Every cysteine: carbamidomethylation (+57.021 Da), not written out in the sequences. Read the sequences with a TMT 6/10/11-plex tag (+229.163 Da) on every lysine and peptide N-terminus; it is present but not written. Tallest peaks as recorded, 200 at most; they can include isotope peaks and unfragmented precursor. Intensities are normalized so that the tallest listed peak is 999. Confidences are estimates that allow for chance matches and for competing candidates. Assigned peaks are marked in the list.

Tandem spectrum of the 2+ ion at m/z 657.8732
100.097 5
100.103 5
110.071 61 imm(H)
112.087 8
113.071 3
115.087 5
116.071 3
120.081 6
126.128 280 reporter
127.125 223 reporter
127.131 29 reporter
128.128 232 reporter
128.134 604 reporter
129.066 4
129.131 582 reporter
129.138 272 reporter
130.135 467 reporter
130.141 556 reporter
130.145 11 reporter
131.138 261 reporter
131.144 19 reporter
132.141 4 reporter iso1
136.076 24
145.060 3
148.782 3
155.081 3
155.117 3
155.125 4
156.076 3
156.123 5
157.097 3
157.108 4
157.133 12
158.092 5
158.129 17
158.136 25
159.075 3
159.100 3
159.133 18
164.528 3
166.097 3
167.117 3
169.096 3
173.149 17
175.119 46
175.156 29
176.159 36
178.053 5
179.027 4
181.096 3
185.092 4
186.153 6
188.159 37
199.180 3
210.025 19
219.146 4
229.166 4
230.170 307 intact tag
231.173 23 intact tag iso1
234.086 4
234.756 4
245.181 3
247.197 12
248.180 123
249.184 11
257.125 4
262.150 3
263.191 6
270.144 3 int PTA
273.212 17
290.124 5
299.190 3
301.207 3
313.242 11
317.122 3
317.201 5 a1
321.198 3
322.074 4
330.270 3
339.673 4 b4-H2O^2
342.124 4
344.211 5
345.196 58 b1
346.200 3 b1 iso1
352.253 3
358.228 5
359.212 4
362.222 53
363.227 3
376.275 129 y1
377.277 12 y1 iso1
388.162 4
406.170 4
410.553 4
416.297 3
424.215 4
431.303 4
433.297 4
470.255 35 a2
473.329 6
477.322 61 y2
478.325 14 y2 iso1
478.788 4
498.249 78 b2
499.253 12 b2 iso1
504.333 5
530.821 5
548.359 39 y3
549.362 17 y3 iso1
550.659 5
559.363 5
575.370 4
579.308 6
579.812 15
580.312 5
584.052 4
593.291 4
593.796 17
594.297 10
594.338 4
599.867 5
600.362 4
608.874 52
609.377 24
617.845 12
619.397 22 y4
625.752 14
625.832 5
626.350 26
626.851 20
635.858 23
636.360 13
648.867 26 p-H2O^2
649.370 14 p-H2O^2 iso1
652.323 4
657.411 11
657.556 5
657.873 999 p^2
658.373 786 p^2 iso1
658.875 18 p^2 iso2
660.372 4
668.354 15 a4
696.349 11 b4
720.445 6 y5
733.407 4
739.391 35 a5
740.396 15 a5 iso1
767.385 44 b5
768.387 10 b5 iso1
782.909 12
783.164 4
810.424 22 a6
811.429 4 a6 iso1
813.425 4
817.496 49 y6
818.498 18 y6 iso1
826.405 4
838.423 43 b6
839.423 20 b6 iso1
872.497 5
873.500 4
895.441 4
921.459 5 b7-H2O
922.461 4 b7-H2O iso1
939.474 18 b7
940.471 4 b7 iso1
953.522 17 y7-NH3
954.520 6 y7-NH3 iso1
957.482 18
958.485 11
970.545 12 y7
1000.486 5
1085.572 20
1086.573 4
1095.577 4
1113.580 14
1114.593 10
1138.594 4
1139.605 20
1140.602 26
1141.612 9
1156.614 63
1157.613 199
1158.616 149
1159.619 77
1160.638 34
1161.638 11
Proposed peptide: DH[+15.9949]PTAATK, probability 90%
Formula: C51[13C]8H97N13[15N]2O18; Monoisotopic mass: 1313.7345 Da; Mass error: -2.0 ppm; Matched intensity: 79%; Neutral mass: 1313.732 Da

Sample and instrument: In terms of species, the sample is from Mus musculus. The sample: material: CD4+ T cell blasts; extract: streptavidin affinity purification; mixed: p110δ-AviTag vs control pull-down, unstimulated vs TCR-stimulated. Digested with trypsin. Peptides were fragmented with HCD and the spectra were recorded on Q Exactive Plus.